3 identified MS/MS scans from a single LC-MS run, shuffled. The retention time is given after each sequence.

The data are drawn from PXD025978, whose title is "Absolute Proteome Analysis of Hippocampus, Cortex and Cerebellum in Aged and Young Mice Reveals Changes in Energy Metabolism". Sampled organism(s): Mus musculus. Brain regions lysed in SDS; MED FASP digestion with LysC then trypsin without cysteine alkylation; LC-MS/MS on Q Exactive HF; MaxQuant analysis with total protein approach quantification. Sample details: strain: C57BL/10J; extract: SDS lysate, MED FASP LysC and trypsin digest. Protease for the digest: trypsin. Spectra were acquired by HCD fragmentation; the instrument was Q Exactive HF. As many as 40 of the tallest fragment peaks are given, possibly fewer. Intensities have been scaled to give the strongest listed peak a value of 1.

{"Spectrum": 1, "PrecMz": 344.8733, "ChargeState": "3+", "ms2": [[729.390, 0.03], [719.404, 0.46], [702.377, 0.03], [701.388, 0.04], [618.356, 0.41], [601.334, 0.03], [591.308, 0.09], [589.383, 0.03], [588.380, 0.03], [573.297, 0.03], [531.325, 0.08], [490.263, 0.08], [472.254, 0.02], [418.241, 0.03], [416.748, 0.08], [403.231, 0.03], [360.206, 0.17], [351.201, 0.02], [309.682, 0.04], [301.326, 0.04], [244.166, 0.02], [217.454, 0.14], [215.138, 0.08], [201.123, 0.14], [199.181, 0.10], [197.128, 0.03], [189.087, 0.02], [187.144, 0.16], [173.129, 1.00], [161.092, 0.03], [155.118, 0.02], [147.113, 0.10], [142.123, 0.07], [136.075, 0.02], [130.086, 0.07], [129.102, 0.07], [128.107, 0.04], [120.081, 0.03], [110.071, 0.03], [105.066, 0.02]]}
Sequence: SLITSIRDK 99%
Fragment annotation:
a2 173.129
y6 719.404
y5 618.356
y6 2+ 360.206
int. IT-CO 187.144
b2 201.123
y1 147.113
int. IT 215.138
y7 2+ 416.748
y4 531.325
y1-NH3 130.086
y1-H2O 129.102
y5 2+ 309.682
y6-H2O 701.388
int. TS-CO 161.092
y5-NH3 601.334
y6-NH3 702.377
int. IT-H2O 197.128
y3 418.241
y6-H2O 2+ 351.201
int. SIRD 472.254
int. TS 189.087
Elution time: 41.0 minutes

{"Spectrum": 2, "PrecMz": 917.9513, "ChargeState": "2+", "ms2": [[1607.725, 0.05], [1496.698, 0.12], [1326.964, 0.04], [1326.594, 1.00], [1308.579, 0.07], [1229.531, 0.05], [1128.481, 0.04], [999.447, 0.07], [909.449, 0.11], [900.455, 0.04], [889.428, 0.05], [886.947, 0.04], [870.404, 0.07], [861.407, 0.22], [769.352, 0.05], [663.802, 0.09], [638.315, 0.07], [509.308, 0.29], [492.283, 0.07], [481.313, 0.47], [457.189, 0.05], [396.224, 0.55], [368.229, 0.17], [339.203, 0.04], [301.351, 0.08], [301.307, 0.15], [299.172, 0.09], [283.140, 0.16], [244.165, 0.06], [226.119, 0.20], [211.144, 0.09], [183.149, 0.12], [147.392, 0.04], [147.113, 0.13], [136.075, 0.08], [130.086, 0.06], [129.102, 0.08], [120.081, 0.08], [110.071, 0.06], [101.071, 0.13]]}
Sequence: LPQGLPTEETMSSTCLK 99%
Fragment annotation:
y12 1326.594
b4 396.224
a5 481.313
b5 509.308
y16 2+ 861.407
int. PQ 226.119
a4 368.229
int. PQG 283.140
immonium Q 101.071
y1 147.113
y14 1496.698
a2 183.149
b2 211.144
y12 2+ 663.802
int. QGL 299.172
y1-H2O 129.102
y6 638.315
y12-H2O 1308.579
b5-NH3 492.283
y9 999.447
y8 870.404
y1-NH3 130.086
y11 1229.531
int. PTEE 457.189
y7 769.352
y15-NH3 1607.725
y10 1128.481
b3 339.203
Elution time: 79.0 minutes

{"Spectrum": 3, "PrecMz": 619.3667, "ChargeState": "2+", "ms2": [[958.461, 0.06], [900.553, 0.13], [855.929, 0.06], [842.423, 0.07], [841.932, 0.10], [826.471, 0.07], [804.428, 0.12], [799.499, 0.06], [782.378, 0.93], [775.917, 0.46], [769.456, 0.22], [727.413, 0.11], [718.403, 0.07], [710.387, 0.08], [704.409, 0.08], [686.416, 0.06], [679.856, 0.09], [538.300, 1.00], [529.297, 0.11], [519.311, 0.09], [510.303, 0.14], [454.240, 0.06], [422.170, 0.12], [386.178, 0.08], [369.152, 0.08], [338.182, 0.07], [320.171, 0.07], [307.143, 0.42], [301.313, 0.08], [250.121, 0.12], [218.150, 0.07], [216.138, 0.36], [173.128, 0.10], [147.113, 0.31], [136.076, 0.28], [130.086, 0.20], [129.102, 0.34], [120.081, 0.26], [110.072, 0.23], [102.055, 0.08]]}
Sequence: SIHTLLQNLAK 99%
Fragment annotation:
y1-H2O 129.102
y1 147.113
immonium H 110.072
y1-NH3 130.086
y9-H2O 2+ 510.303
y8 900.553
a2 173.128
y9 2+ 519.311
b3 338.182
b3-H2O 320.171
y2 218.150
y6 686.416
y7 799.499
Elution time: 67.6 minutes